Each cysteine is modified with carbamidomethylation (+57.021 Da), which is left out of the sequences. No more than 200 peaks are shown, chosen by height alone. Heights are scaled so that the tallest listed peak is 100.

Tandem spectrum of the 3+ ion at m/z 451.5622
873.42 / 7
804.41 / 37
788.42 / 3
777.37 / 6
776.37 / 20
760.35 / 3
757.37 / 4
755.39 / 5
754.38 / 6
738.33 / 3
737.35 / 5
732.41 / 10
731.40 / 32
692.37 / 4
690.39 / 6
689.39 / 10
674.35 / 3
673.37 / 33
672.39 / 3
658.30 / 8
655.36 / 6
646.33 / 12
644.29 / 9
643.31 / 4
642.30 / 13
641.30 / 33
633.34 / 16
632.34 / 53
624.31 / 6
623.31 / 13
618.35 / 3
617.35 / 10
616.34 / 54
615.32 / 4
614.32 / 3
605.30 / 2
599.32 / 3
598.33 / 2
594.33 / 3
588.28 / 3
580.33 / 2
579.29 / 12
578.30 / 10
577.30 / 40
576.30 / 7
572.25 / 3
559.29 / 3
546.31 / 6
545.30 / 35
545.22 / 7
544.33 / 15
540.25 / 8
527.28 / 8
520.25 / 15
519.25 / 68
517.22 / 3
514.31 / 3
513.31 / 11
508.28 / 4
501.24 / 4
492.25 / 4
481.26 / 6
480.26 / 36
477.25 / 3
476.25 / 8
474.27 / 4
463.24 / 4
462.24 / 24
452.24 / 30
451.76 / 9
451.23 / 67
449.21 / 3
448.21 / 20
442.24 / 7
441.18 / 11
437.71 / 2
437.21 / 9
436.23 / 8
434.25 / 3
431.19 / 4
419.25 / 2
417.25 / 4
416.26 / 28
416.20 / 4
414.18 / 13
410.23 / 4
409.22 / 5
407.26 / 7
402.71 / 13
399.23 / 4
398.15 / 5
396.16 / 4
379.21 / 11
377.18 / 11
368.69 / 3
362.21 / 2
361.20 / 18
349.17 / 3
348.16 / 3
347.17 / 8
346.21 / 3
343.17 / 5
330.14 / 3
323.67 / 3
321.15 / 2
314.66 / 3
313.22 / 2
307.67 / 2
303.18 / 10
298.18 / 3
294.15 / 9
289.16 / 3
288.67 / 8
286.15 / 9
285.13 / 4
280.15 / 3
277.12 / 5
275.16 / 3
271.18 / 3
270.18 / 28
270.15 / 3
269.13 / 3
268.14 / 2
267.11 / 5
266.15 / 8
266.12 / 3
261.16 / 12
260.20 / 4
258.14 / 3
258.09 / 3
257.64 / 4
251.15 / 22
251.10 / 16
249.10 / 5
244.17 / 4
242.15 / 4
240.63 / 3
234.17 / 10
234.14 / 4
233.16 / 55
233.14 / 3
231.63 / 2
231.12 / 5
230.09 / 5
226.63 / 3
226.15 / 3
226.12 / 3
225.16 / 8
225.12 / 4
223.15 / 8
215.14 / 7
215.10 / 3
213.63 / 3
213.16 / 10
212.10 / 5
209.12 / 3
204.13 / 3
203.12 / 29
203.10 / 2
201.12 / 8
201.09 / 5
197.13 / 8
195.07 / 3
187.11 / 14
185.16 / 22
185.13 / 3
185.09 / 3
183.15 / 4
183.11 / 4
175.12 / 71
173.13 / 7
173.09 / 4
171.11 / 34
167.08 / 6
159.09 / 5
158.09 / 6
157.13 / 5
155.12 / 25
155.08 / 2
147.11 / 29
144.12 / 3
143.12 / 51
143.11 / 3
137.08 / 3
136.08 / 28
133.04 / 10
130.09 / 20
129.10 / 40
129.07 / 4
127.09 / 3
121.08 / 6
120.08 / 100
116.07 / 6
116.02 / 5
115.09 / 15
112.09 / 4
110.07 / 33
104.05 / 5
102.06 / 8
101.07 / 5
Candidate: HLQTPCAELQR 99%
Modifications: only the fixed ones
Molecular formula: C56H93N19O18S
Error: -1.4 ppm
Share of listed intensity explained: 25%
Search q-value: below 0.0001
Source protein: Leucine-rich repeat neuronal protein 4 (Lrrn4, P59383)
Protein positions: 551-561
Species: Mus musculus
Observed mass: 1351.665 Da
Residues whose order the peaks leave open: H1-L2
Labelled peaks: 101.07 imm. Q, 102.06 imm. E, 110.07 imm. H, 112.09 imm. R-17, 133.04 imm. C(cam), 158.09 y1-17, 175.12 y1, 223.15 a2, 231.63 b4-18^2+, 233.14 b2-18, 240.63 b4^2+, 251.15 b2, 280.15 b5-18^2+, 286.15 y2-17, 289.16 b5^2+, 303.18 y2, 361.20 b3-18, 379.21 b3, 399.23 y3-17, 416.26 y3, 437.21 y7^2+, 437.71 y7^2+ 13C, 462.24 b4-18, 480.26 b4, 481.26 b4 13C, 545.30 y4, 546.31 y4 13C, 559.29 b5-18, 577.30 b5, 578.30 b5 13C, 598.33 y5-18, 599.32 y5-17, 616.34 y5, 617.35 y5 13C, 618.35 y5 13C2, 737.35 b6, 776.37 y6, 777.37 y6 13C, 873.42 y7
Probable co-eluting peptide: VMEHFIK [z=2] - 147.11 y1, 231.12 b2, 260.20 y2, 407.26 y3, 544.33 y4, 644.29 b5, 673.37 y5, 757.37 b6, 804.41 y6

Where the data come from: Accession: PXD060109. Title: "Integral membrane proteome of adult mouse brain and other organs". The sample analysed here came from Mus musculus. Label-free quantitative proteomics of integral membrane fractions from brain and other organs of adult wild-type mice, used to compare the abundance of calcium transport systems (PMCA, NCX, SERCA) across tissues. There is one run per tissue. Sample details: genotype: wild type; material: spleen; extract: integral membrane fraction (carbonate-extracted); time: adult. The proteins were cleaved with trypsin.